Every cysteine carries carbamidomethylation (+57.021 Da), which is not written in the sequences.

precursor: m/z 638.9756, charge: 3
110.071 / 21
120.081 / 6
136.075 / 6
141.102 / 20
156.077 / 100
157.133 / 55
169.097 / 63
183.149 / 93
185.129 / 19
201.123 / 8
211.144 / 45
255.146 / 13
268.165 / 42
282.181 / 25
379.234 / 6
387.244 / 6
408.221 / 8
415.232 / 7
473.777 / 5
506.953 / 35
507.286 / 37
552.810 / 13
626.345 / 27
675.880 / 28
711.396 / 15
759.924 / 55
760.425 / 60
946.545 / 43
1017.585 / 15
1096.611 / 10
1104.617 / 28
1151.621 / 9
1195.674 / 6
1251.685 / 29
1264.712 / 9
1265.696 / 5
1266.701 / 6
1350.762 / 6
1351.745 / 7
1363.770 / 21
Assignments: imm(F) at 120.081; y8²⁺ at 473.777; y10²⁺ at 552.810; y11²⁺ at 626.345; y8 at 946.545; y9 at 1017.585; y10 at 1104.617; y11 at 1251.685
Candidate: FNADSEFSAKSWVN(deam)ALK
Conf.: tentative, 50%
Precursor neutral mass: 1913.905 Da

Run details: enzyme=trypsin. Ion dissociation was performed by HCD.